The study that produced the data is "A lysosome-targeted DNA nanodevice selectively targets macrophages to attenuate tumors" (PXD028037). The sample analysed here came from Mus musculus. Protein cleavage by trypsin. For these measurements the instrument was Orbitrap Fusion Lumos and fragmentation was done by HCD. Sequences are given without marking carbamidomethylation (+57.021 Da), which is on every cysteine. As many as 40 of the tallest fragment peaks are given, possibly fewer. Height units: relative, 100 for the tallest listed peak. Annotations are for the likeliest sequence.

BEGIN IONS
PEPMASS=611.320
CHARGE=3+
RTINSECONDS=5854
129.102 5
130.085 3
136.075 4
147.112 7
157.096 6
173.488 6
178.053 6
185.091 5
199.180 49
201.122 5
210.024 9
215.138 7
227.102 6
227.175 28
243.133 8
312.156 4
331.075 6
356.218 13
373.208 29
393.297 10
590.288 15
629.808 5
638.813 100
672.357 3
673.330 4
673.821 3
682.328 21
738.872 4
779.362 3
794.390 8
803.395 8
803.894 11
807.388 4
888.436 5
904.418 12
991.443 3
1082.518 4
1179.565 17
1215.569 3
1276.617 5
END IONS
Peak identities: y1 +K at 147.112 | y3 +PE at 373.208 | y6 +EGL at 672.357 | y8 +TD at 888.436 | y10 +GH at 1082.518 | y11 +P at 1179.565 | y11(2+) at 590.288 | y12 +P at 1276.617 | y12(2+) at 638.813 | y13(2+) +S at 682.328 | y14(2+) +L at 738.872 | y15(2+) +E at 803.395 | b2 +LL at 227.175 | b3 +E at 356.218 | y1-H2O at 129.102 | y1-NH3 at 130.085 | y12-H2O(2+) at 629.808 | y13-H2O(2+) at 673.330 | y15-H2O(2+) at 794.390 | a2 at 199.180 | SP-CO internal at 157.096 | SP internal at 185.091 | LS internal at 201.122 | LE-CO internal at 215.138 | PE internal at 227.102 | LE internal at 243.133 | y15(2+)+i at 803.894
Interpretation: LLELSPPGHTDEGLPEK, 0.99
Modifications: none
Molecular formula: C81H130N20O28
Calculated mass: 1830.9363 Da
Share of listed intensity explained: 84%
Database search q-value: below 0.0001
Protein match: E3 ubiquitin-protein ligase RNF213 (Rnf213, E9Q555)
Organism: Mus musculus
Measured neutral mass: 1830.938 Da